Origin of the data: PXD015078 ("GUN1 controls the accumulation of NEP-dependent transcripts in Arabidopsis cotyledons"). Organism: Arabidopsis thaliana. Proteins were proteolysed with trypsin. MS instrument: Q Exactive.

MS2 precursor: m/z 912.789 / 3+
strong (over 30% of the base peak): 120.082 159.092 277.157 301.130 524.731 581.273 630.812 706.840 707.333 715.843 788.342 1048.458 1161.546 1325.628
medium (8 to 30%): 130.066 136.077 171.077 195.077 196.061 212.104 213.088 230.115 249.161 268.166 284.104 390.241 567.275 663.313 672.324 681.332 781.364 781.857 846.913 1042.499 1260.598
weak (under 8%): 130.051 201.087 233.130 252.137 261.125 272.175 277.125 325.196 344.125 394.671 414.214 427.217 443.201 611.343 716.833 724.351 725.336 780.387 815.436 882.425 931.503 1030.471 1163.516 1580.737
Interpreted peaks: imm. Y at 136.077 | imm. W at 159.092 | int. AE at 201.087 | y2-H2O at 212.104 | y2-NH3 at 213.088 | y2 at 230.115 | int. PY-CO at 233.130 | int. YI-CO at 249.161 | int. PY at 261.125 | int. YI at 277.157 | int. WN at 301.130 | b3 at 325.196 | b7^2+ at 394.671 | int. LWN at 414.214 | b8^2+ at 443.201 | b9^2+ at 524.731 | b10^2+ at 581.273 | b11^2+ at 630.812 | b12-H2O^2+ at 672.324 | b12^2+ at 681.332 | b13-H2O^2+ at 715.843 | b14-H2O^2+ at 781.364 | b14-NH3^2+ at 781.857 | b7 at 788.342 | b15^2+ at 846.913 | b16^2+ at 882.425 | b9 at 1048.458 | b10 at 1161.546 | b11 at 1260.598
Interpretation: RPASNM(ox)DPYIVTSMIAETTILWNP - 0.90
Mods: oxidation on M6
Formula: C121H190N30O38S2
Calculated monoisotopic mass: 2735.3299 Da
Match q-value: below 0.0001
Observed mass: 2735.345 Da
Stretches of unproven order: R1-A3, S4-D7, S13-I15, E17-W22, N23-P24